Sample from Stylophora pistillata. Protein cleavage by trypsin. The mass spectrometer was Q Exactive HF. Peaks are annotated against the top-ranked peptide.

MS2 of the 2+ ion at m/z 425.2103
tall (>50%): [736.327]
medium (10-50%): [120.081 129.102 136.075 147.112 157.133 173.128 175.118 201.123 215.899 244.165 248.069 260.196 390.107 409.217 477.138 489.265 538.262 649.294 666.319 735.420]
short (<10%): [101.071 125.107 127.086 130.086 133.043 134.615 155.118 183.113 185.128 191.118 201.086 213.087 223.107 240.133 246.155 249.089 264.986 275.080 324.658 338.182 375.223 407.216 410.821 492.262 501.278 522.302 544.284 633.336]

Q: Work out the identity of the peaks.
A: 736.33 [y6]; 649.29 [y5]; 173.13 [a2]; 260.20 [y2]; 129.10 [y1-H2O]; 477.14 [internal SC[Carbamidomethyl]ND]; 147.11 [y1]; 390.11 [internal C[Carbamidomethyl]ND]; 489.27 [y4]; 201.12 [b2]; 130.09 [y1-NH3]; 375.22 [y3]; 133.04 [imm. C(cam)]; 183.11 [b2-H2O]

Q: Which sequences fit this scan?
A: LSC[Carbamidomethyl]NDLK - near certain

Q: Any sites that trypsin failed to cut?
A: None present.

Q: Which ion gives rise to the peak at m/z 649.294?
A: Assignment for m/z 649.294: y5, i.e. the last 5 residues (CNDLK), charge 1+.